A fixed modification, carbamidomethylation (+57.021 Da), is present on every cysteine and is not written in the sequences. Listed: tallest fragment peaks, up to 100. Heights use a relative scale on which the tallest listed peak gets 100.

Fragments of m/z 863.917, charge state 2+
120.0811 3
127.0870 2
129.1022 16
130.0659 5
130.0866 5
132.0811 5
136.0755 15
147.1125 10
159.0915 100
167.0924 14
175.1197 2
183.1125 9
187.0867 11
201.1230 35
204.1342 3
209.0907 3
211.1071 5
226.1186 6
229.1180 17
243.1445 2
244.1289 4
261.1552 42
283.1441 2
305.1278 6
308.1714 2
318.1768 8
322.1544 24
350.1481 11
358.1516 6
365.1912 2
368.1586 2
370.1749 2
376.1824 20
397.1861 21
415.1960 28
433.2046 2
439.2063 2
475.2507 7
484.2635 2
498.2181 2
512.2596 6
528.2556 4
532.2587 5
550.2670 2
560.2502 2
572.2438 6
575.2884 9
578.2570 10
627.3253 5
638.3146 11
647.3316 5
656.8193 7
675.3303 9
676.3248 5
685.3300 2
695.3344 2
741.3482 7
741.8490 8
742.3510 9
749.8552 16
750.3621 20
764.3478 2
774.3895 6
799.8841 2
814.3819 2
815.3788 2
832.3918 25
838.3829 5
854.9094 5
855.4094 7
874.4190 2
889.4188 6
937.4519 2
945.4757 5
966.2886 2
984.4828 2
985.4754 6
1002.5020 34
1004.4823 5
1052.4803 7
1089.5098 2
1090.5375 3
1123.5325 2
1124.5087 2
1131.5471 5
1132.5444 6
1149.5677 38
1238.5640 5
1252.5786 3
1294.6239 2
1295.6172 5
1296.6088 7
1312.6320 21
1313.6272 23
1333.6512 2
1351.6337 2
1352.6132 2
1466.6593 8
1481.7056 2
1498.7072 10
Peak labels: 204.1342 y2 | 318.1768 y3 | 433.2046 y4 | 695.3344 y6 | 832.3918 y7 | 945.4757 y8 | 1002.5020 y9 | 1149.5677 y10 | 575.2884 y10++ | 1312.6320 y11 | 656.8193 y11++ | 1498.7072 y12 | 749.8552 y12++ | 229.1180 b2 | 415.1960 b3 | 578.2570 b4 | 1294.6239 b10 | 814.3819 y7-H2O | 984.4828 y9-H2O | 985.4754 y9-NH3 | 1131.5471 y10-H2O | 1132.5444 y10-NH3 | 1295.6172 y11-NH3 | 741.3482 y12-NH3++ | 211.1071 b2-H2O | 397.1861 b3-H2O | 560.2502 b4-H2O | 764.3478 b6-H2O | 201.1230 a2 | 550.2670 a4 | 854.9094 precursor-H2O++ | 855.4094 precursor-NH3++ | 243.1445 int. NK | 308.1714 int. GLH | 322.1544 int. WY-CO | 350.1481 int. WY | 368.1586 int. YFG | 120.0811 imm. F | 136.0755 imm. Y | 159.0915 imm. W | 741.8490 y12-NH3++ isotope | 742.3510 y12-NH3++ 2nd isotope | 750.3621 y12++ isotope | 1313.6272 y11 isotope
Best candidate: EVWYFGLHYVDNKG (99%)
Modifications: none
Protein match: Ezrin (EZR, P15311)
Residues: 41-54
Measured neutral mass: 1725.819 Da

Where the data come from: Material from Homo sapiens was analysed. Fragmented using HCD.